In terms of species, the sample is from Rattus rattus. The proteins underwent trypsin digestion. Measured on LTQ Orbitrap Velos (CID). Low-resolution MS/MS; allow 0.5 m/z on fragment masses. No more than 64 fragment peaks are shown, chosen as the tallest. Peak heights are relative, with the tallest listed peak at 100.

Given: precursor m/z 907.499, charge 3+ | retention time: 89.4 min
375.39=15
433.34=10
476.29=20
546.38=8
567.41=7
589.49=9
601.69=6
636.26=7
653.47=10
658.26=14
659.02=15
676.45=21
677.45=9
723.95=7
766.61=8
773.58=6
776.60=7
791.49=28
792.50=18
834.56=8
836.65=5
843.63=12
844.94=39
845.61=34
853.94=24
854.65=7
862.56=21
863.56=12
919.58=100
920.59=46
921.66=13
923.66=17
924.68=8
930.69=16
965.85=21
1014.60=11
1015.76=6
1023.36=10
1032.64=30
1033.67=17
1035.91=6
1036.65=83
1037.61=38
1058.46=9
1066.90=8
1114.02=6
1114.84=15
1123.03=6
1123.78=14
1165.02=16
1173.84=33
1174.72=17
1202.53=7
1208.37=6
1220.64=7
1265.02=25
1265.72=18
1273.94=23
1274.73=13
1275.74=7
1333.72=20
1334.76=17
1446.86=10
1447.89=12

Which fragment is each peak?
375.39 is y3, 433.34 is b1, 476.29 is y4, 546.38 is b2, 567.41 is b7(2+), 589.49 is y5, 676.45 is y6, 677.45 is y6 iso1, 723.95 is b10(2+), 773.58 is y7-H2O, 776.60 is b4, 791.49 is y7, 792.50 is y7 iso1, 844.94 is b12(2+), 862.56 is y8, 863.56 is y8 iso1, 919.58 is y9, 920.59 is y9 iso1, 923.66 is b5, 924.68 is b5 iso1, 965.85 is b15(2+), 1023.36 is b16(2+), 1032.64 is y10, 1033.67 is y10 iso1, 1036.65 is b6, 1066.90 is b17(2+), 1123.03 is b18(2+), 1173.84 is b19(2+), 1208.37 is b20-H2O(2+), 1220.64 is b8, 1273.94 is b21(2+), 1333.72 is b9, 1334.76 is b9 iso1, 1446.86 is b10

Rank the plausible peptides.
{"(itraq8)-QLTEM(ox)LPSILNQLGADSLTSLR": "99%"}

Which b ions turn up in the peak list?
b1, b2, b4, b5, b6, b7, b8, b9, b10, b12, b15, b16, b17, b18, b19 and b21.

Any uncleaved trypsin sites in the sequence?
None present.

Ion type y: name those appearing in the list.
y3, y4, y5, y6, y7, y8, y9 and y10.